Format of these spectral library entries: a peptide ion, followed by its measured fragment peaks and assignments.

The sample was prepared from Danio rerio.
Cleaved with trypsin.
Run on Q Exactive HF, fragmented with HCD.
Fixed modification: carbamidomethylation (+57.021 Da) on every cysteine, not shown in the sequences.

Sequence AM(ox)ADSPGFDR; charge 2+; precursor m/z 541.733
155.082 8 b2-64
171.076 9
175.120 26 y1
182.045 22
199.072 14
202.054 8
216.948 36
216.974 10
219.080 16 b2
243.109 9
263.069 11
303.998 11
304.161 22
366.662 8
433.202 23
439.229 11
491.885 9
497.556 20
497.890 12
509.226 22
548.234 10
582.768 100
591.290 16 y5
603.294 12
631.769 8
635.261 8
640.279 36
678.326 25 y6
679.317 8
690.805 59
703.339 10
704.340 18
732.322 31
737.315 11
746.326 20
793.346 12 y7
818.367 18
819.368 28
861.364 9
864.384 41 y8
Certainty: almost certain, 99%

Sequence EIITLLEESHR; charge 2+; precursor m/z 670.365
144.805 11
147.113 13
159.091 12
171.111 14
173.129 30
175.119 18 y1
185.165 12
197.130 12
197.945 12
201.123 20
215.140 37 a2
216.177 100
216.203 56
219.151 13
243.134 20 b2
247.146 16
272.159 13
290.611 11
303.975 31
304.015 22
304.157 11
347.169 13
439.251 12 b4-18
448.211 17
477.922 13
521.760 16
657.296 27 y5
719.373 14
743.438 41
770.375 41 y6
772.766 15
872.457 14
883.452 28 y7
979.453 15
984.504 43 y8
1097.591 17 y9
Certainty: almost certain, 99%

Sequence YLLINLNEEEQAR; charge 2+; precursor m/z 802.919
149.291 12
151.287 11
159.092 12
199.181 21
228.136 14 internal IN
230.073 14
249.160 56 a2
277.155 92 b2
303.969 41
304.013 28
322.413 13
341.220 15 internal LIN
390.238 51 b3
592.239 13
689.930 19
761.338 19 y6
830.019 16
875.381 69 y7
988.471 34 y8
1102.510 100 y9
1123.632 28
1215.590 40 y10
1328.661 33 y11
Certainty: almost certain, 99%